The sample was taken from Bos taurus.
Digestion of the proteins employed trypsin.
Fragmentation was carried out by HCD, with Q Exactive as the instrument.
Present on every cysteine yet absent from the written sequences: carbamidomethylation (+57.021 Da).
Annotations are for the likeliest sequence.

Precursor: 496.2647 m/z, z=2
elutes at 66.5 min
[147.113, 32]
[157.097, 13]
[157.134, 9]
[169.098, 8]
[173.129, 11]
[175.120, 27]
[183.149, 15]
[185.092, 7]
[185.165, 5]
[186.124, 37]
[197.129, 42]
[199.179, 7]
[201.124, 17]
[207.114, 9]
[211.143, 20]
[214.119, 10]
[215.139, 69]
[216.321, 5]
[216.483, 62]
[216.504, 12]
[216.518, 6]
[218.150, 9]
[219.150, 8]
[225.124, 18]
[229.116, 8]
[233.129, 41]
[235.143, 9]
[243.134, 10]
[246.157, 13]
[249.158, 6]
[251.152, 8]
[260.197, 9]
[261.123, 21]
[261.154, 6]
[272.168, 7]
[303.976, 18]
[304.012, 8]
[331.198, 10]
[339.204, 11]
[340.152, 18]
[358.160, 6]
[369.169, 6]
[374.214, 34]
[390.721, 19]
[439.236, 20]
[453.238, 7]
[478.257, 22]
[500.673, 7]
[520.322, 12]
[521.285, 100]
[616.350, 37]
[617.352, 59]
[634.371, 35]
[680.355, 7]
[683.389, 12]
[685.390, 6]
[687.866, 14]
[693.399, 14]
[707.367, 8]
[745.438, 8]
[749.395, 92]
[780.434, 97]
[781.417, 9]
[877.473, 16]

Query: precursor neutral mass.
990.515 Da, where the mass equals 2 times (m/z − 1.00728).

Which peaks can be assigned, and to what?
y1: 175.120
y2: 246.157
y3: 374.214
y4: 521.285
y5: 634.371
y6: 749.395
b2: 243.134
b3: 358.160
y5-NH3: 617.352
b2-H2O: 225.124
b3-H2O: 340.152
b4-H2O: 453.238
a2: 215.139

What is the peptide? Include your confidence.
{"EIDLFQAR": "99%"}

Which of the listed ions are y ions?
y1, y2, y3, y4, y5 and y6.

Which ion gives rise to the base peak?
Peak m/z 521.285 -> y4: the last 4 residues (FQAR), charge 1+.

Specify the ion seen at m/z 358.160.
That peak, m/z 358.160, is b3: the first 3 residues (EID), charge 1+.